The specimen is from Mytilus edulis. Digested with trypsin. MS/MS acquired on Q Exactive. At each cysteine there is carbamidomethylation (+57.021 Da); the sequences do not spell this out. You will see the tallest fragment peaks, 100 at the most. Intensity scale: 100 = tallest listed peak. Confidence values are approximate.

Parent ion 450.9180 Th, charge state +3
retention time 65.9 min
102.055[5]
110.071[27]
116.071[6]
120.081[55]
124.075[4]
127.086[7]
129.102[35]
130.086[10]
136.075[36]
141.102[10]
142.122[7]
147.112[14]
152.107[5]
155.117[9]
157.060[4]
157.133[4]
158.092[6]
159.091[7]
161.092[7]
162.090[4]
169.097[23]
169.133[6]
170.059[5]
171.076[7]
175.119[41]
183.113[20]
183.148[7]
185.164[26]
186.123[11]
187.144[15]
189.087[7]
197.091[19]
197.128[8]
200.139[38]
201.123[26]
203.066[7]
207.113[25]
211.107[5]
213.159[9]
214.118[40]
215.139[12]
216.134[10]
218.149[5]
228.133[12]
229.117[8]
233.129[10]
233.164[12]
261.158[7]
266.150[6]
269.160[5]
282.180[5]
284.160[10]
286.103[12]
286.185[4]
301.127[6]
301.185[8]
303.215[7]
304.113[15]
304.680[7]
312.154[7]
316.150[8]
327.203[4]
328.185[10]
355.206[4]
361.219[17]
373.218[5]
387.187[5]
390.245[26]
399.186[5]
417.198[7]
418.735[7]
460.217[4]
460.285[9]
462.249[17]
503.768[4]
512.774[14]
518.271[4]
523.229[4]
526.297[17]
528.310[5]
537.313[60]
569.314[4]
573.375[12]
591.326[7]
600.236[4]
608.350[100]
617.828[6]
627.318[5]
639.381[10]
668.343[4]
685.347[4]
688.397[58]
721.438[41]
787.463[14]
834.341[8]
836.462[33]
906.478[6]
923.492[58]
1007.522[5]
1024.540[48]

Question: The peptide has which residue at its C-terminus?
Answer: Arginine (R)

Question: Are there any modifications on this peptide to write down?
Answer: Negative.

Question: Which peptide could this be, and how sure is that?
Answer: VNLTSDIAFSKR
Match probability: 99%
Other candidates: -

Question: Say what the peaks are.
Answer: 175.12 y1, 303.22 y2, 390.25 y3, 537.31 y4, 269.16 y4²⁺, 608.35 y5, 304.68 y5²⁺, 721.44 y6, 361.22 y6²⁺, 836.46 y7, 418.74 y7²⁺, 923.49 y8, 462.25 y8²⁺, 1024.54 y9, 512.77 y9²⁺, 569.31 y10²⁺, 214.12 b2, 327.20 b3, 158.09 y1-NH3, 286.19 y2-NH3, 373.22 y3-NH3, 591.33 y5-NH3, 1007.52 y9-NH3, 503.77 y9-H2O²⁺, 617.83 y11-NH3²⁺, 197.09 b2-NH3, 186.12 a2, 161.09 int TS-CO, 171.08 int TS-H2O, 187.14 int LT-CO, 189.09 int TS, 197.13 int LT-H2O, 200.14 int NL-CO, 201.12 int DI-CO, 203.07 int SD, 215.14 int LT, 216.13 int SK, 228.13 int NL, 229.12 int DI, 286.10 int TSD-H2O, 304.11 int TSD, 316.15 int SDI, 387.19 int SDIA, 417.20 int LTSD, 120.08 F immonium

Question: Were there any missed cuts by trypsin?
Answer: missed=1; after K11.